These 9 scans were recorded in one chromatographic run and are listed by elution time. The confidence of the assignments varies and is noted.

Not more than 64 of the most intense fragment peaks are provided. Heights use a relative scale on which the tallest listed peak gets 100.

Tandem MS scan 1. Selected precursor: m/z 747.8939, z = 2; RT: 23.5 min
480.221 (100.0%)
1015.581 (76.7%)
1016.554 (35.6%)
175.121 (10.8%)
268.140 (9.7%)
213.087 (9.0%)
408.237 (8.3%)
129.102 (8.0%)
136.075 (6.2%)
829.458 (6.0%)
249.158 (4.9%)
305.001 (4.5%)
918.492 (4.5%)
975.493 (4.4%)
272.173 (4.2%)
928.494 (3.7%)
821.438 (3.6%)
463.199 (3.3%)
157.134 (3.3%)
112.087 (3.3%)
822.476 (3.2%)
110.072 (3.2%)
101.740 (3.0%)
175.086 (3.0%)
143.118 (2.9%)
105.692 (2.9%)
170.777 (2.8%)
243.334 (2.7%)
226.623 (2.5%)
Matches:
  (-17.03)-QRPDPPPPGPGQLR (0.60)
Matched peaks: {"175.121": "y1", "1015.581": "y10", "268.140": "b2", "480.221": "b4", "463.199": "b4-NH3", "213.087": "internal PD", "112.087": "imm(R-NH3)"}

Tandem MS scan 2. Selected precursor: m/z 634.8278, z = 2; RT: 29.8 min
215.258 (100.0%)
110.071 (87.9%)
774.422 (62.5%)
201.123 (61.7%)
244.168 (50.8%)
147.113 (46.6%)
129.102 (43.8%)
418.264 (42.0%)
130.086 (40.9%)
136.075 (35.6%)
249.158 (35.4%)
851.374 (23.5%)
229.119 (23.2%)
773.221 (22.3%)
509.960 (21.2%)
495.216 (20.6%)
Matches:
  DIEHGIADTGIK (0.90)
Matched peaks: {"147.113": "y1", "418.264": "y4", "774.422": "y8", "229.119": "b2", "495.216": "b4", "851.374": "b8", "129.102": "y1-H2O", "130.086": "y1-NH3", "201.123": "a2", "110.071": "imm(H)"}

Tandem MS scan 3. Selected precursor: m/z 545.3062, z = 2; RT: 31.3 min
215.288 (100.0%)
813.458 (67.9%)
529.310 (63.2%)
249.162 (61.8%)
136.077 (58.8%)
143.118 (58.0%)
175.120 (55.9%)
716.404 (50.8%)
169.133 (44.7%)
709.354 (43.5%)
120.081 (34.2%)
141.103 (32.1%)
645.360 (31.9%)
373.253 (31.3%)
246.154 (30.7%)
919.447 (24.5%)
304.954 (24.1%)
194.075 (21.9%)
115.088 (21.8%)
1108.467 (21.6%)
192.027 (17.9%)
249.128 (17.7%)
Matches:
  YLPAGSNVLR (0.90)
Matched peaks: {"175.120": "y1", "645.360": "y6", "716.404": "y7", "813.458": "y8", "249.162": "a2", "136.077": "imm(Y)"}

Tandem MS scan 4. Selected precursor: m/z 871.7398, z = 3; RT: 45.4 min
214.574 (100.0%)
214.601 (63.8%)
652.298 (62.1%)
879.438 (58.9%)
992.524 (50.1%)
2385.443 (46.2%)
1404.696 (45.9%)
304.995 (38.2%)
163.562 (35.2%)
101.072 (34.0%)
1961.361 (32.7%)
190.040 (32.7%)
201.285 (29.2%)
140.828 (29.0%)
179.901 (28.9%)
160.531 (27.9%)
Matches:
  SETFTTADDNQPSVQIQVYQGER (0.60)
Matched peaks: {"652.298": "y5", "879.438": "y7", "992.524": "y8", "101.072": "imm(Q)"}

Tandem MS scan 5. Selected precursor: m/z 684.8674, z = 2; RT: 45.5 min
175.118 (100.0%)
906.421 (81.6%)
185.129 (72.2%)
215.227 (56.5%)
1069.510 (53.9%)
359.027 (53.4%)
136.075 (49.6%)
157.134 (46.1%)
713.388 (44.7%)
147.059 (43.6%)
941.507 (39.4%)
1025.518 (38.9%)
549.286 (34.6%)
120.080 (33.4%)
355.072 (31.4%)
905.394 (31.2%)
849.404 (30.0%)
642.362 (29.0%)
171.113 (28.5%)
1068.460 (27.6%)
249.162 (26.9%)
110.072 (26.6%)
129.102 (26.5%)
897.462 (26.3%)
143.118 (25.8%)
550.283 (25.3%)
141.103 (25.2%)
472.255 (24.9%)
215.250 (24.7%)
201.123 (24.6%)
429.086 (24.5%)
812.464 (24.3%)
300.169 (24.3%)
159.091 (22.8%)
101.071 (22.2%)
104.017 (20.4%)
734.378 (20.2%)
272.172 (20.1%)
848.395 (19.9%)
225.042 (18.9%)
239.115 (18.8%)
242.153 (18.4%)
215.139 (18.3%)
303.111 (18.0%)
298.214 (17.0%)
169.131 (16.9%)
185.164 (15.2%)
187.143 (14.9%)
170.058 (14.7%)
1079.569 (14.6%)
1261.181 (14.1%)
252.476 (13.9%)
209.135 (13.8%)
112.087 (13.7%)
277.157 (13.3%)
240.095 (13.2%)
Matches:
  LWQEVAGLPAER (0.99)
Matched peaks: {"175.118": "y1", "472.255": "y4", "642.362": "y6", "713.388": "y7", "812.464": "y8", "941.507": "y9", "300.169": "b2", "272.172": "a2", "101.071": "imm(Q)", "112.087": "imm(R-NH3)", "159.091": "imm(W)"}

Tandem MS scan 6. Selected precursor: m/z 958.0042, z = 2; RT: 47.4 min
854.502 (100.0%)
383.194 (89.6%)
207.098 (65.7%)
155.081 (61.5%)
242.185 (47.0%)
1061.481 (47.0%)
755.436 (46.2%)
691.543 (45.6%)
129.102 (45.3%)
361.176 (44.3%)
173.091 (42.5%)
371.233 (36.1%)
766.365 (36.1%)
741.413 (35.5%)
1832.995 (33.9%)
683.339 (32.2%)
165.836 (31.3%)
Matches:
  IKEIVGDVPGIDSAAATATS (0.90)
Matched peaks: {"207.098": "y2", "242.185": "b2", "371.233": "b3", "755.436": "b7", "854.502": "b8", "361.176": "y4-H2O", "155.081": "internal PG", "383.194": "internal PGID"}

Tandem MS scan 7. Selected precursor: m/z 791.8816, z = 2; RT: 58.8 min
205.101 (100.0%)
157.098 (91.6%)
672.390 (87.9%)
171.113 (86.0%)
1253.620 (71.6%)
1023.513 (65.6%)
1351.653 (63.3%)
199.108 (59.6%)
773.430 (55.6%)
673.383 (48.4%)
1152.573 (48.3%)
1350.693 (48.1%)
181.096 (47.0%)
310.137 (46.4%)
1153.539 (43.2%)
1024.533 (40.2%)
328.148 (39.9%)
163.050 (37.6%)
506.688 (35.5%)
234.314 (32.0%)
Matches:
  TMPTESYTPWITR (0.99)
Matched peaks: {"672.390": "y5", "773.430": "y6", "1023.513": "y8", "1152.573": "y9", "1253.620": "y10", "1350.693": "y11", "205.101": "a2", "171.113": "internal PT-CO", "181.096": "internal PT-H2O", "199.108": "internal PT"}

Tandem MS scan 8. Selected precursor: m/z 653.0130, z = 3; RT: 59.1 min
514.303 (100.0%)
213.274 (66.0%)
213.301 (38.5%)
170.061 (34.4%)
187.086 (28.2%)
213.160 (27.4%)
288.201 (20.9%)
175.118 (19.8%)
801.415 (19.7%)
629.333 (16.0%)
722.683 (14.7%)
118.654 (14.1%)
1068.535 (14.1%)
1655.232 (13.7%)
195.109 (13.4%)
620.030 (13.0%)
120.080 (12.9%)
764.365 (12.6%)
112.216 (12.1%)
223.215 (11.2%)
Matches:
  AGDTTITIVGNLTADPELR (0.90)
Matched peaks: {"175.118": "y1", "288.201": "y2", "514.303": "y4", "629.333": "y5", "801.415": "y7", "1068.535": "y10-NH3"}

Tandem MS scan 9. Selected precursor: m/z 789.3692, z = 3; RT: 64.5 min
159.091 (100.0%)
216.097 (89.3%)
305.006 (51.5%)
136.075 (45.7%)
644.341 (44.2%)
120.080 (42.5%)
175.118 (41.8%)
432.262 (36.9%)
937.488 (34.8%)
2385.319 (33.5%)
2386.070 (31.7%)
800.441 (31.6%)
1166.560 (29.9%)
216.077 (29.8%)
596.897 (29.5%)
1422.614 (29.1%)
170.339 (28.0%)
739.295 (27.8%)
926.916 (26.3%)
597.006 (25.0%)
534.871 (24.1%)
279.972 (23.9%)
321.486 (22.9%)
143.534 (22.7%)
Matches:
  TNWLNNFYFGGDHGVPDSVAR (0.90)
Matched peaks: {"175.118": "y1", "432.262": "y4", "644.341": "y6", "800.441": "y8", "937.488": "y9", "1166.560": "y12", "216.097": "b2", "120.080": "imm(F)", "136.075": "imm(Y)", "159.091": "imm(W)"}

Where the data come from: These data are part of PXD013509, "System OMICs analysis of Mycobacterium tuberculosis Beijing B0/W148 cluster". Sample origin: Mycobacterium tuberculosis. Sample details: material: cells; medium: Middlebrook 7H9 with OADC; extract: whole-cell lysate, in-gel trypsin digest. The proteins were cleaved with trypsin. The spectra were recorded on Q Exactive.